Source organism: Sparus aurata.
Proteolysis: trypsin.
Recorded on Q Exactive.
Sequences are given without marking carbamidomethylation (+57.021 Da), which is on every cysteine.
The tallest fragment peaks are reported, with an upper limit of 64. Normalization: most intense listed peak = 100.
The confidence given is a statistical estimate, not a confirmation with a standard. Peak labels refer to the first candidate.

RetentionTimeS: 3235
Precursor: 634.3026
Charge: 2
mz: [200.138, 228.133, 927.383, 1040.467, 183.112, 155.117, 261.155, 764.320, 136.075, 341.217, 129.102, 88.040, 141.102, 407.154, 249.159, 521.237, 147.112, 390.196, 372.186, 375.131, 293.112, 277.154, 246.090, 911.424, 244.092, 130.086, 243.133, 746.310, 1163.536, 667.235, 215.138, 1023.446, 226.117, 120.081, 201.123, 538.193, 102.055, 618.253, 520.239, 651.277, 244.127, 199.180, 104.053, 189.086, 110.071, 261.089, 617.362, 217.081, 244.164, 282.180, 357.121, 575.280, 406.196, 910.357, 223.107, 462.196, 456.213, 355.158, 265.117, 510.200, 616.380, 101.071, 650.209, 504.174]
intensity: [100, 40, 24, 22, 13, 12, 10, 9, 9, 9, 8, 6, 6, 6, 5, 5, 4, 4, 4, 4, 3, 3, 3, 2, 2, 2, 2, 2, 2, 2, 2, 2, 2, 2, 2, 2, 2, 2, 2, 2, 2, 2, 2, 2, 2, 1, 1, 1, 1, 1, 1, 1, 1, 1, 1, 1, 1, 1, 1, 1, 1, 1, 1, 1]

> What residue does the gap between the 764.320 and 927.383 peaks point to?
The gap comes to 163.063. The residue that fits is tyrosine (Y), residue mass 163.063.

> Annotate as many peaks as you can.
147.112: y1 | 261.155: y2 | 390.196: y3 | 521.237: y4 | 764.320: y6 | 927.383: y7 | 1040.467: y8 | 228.133: b2 | 341.217: b3 | 129.102: y1-H2O | 130.086: y1-NH3 | 244.127: y2-NH3 | 372.186: y3-H2O | 618.253: y5-NH3 | 746.310: y6-H2O | 910.357: y7-NH3 | 1023.446: y8-NH3 | 200.138: a2 | 244.092: internal EN | 246.090: internal NM | 249.159: internal IY-CO | 261.089: internal ME | 265.117: internal YE-CO | 277.154: internal IY | 293.112: internal YE | 357.121: internal ENM-H2O | 375.131: internal ENM | 406.196: internal IYE | 407.154: internal YEN | 504.174: internal ENME | 520.239: internal IYEN | 538.193: internal YENM | 102.055: imm E | 104.053: imm M | 136.075: imm Y

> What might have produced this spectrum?
NIIYENMENK (prob. 0.99)

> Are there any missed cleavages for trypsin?
The peptide contains none.

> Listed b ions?
b2 and b3.